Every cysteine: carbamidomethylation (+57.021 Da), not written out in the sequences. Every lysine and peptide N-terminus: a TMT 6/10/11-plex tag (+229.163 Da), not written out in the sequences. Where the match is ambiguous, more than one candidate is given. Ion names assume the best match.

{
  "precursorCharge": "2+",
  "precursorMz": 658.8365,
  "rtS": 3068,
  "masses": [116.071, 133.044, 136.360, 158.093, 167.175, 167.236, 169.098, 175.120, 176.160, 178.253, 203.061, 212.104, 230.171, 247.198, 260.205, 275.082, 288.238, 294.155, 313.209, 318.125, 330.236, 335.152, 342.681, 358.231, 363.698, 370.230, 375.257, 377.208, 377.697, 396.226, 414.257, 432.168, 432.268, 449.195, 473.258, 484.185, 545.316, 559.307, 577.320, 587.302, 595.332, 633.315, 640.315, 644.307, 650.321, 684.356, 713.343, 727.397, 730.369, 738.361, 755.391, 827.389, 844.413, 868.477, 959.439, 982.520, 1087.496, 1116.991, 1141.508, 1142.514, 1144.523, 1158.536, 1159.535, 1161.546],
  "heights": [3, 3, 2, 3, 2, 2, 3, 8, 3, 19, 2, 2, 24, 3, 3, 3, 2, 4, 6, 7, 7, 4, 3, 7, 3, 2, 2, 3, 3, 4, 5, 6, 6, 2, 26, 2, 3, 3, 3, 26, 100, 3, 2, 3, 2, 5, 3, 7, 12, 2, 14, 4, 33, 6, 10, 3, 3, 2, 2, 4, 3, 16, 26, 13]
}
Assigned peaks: 844.413 -> y7; 587.302 -> b3; 473.258 -> b2; 230.171 -> tag ion; 755.391 -> b5; 730.369 -> y6; 959.439 -> y8; 175.120 -> y1; 318.125 -> y2-NH3; 727.397 -> a5; 358.231 -> b1; 330.236 -> a1; 432.168 -> y3-NH3; 868.477 -> b6; 684.356 -> b4; 396.226 -> internal-NPAL; 827.389 -> y7-NH3; 335.152 -> y2; 158.093 -> y1-NH3; 982.520 -> b7; 559.307 -> a3; 133.044 -> imm C(cam); 633.315 -> y5; 713.343 -> y6-NH3; 650.321 -> prec-NH3 2+; 738.361 -> b5-NH3; 449.195 -> y3
Leading candidate: QDNPALNCR - high
Modifications: only the fixed ones; Chemical formula: C50[13C]4H90N17[15N]O18S; Calculated monoisotopic mass: 1315.6506 Da; Mass error: +6.0 ppm; Explained intensity: 47%; Organism: Desulfitobacterium hafniense; Neutral mass: 1315.658 Da; Residues the ladder does not order: none

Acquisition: The sample material stems from Desulfitobacterium hafniense DCB-2. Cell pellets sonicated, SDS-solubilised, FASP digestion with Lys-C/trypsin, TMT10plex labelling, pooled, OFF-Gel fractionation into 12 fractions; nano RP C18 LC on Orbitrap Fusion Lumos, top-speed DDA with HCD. Recorded for this sample: strain: DCB-2; material: cells; extract: OFF-Gel peptide fraction; fraction: 04. Digestion protease: trypsin. Note that the data were acquired on Orbitrap Fusion Lumos with HCD fragmentation.